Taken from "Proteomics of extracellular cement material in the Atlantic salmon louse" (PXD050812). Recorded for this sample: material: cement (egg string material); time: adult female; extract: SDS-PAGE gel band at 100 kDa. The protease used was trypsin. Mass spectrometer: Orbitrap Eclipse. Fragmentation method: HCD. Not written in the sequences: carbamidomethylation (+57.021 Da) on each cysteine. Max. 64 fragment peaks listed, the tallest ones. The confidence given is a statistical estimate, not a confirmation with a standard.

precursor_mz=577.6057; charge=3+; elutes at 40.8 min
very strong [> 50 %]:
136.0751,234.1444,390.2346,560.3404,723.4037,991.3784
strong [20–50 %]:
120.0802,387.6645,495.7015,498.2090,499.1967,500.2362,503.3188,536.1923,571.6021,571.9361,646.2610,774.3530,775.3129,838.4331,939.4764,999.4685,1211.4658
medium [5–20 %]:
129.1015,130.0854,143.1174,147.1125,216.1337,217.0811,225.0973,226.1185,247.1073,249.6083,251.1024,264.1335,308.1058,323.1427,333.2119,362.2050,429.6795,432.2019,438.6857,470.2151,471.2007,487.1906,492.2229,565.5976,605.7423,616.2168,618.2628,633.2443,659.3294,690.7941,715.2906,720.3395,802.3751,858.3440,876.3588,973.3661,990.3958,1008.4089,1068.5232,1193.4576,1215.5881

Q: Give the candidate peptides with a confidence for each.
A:
1. QYSHFETDYGLGVSK (99%)

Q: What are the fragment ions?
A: y6 560.3404, imm(Y) 136.0751, b8-NH3 991.3784, y4 390.2346, y7 723.4037, y2 234.1444, y9 939.4764, b4-NH3 499.1967, parent-H2O+++ isotope 571.9361, b4-H2O 498.2090, b8-H2O++ 495.7015, y8 838.4331, imm(F) 120.0802, b5-NH3 646.2610, b10-NH3 1211.4658, parent-H2O+++ 571.6021, b6-H2O++ 387.6645, y5 503.3188, y10 1068.5232, b10-H2O++ 605.7423, b5-H2O++ 323.1427, y1-H2O 129.1015, a2 264.1335, b12-H2O++ 690.7941, y2-H2O 216.1337, y11 1215.5881, b8-H2O 990.3958, y13++ 720.3395, internal-TD 217.0811, internal-SH 225.0973, y3 333.2119, b8 1008.4089, y7++ 362.2050, internal-YS 251.1024, b4-H2O++ 249.6083, b7-NH3 876.3588, y1-NH3 130.0854, y1 147.1125

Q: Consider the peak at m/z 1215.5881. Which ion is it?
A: m/z 1215.5881 is assigned as y11, that is, the last 11 residues (FETDYGLGVSK), charge 1+.

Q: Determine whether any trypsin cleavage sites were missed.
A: No site was missed.

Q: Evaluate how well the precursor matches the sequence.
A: By calculation the m/z is 577.6055, which means an error of +0.3 ppm.

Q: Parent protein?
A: Vitellogenin-like protein (A7TZE0), residues 653 to 667; it is shared, with other genes numbering 4.